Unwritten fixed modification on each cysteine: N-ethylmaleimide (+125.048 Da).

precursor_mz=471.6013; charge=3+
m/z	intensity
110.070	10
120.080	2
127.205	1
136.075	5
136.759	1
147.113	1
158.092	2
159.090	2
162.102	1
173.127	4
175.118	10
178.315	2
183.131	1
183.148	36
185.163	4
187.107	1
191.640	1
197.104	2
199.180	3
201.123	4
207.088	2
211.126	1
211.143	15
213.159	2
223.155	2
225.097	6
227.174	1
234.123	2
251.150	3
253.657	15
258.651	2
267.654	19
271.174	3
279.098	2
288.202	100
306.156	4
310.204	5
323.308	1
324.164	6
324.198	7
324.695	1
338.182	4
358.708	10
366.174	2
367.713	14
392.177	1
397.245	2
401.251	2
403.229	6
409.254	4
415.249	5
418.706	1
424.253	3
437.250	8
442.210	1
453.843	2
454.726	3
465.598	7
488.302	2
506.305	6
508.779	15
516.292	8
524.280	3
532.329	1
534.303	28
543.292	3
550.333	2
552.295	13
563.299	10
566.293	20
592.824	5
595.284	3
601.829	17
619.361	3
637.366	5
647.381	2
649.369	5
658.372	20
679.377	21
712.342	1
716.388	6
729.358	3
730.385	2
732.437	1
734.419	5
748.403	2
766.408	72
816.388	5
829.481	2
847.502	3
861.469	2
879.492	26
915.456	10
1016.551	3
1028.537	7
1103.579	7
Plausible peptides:
1. PLVSHLSLYDIR: high
Formula: C65H105N17O18
Calculated mass: 1411.7823 Da
Precursor error: -0.2 ppm
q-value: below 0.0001
Peak assignments:
| m/z | ion |
|---|---|
| 175.118 | y1 |
| 288.202 | y2 |
| 403.229 | y3 |
| 566.293 | y4 |
| 679.377 | y5 |
| 766.408 | y6 |
| 879.492 | y7 |
| 1016.551 | y8 |
| 508.779 | y8++ |
| 1103.579 | y9 |
| 552.295 | y9++ |
| 601.829 | y10++ |
| 658.372 | y11++ |
| 211.143 | b2 |
| 397.245 | b4 |
| 534.303 | b5 |
| 267.654 | b5++ |
| 647.381 | b6 |
| 324.198 | b6++ |
| 734.419 | b7 |
| 367.713 | b7++ |
| 847.502 | b8 |
| 424.253 | b8++ |
| 563.299 | b10++ |
| 158.092 | y1-NH3 |
| 271.174 | y2-NH3 |
| 748.403 | y6-H2O |
| 543.292 | y9-H2O++ |
| 592.824 | y10-H2O++ |
| 649.369 | y11-H2O++ |
| 516.292 | b5-H2O |
| 258.651 | b5-H2O++ |
| 358.708 | b7-H2O++ |
| 415.249 | b8-H2O++ |
| 183.148 | a2 |
| 506.305 | a5 |
| 465.598 | prec-H2O+++ |
| 173.127 | internal-LS-CO |
| 185.163 | internal-LV-CO |
| 187.107 | internal-VS |
| 197.104 | internal-SH-CO |
| 201.123 | internal-LS |
| 207.088 | internal-SH-H2O |
| 213.159 | internal-LV |
| 223.155 | internal-HL-CO |
| 225.097 | internal-SH |
| 251.150 | internal-HL |
| 279.098 | internal-YD |
| 306.156 | internal-VSH-H2O |
| 324.164 | internal-VSH |
| 338.182 | internal-SHL |
| 437.250 | internal-LVSH |
| 110.070 | immonium H |
| 136.075 | immonium Y |

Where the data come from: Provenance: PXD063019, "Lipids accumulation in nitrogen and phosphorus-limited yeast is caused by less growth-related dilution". Organisms in this study: Yarrowia lipolytica and Rhodotorula toruloides. Sample details: strain: IFO0880; material: cells; method: label-free data-dependent acquisition, Orbitrap Fusion Lumos. Enzyme used for proteolysis: trypsin. Dissociation method: HCD.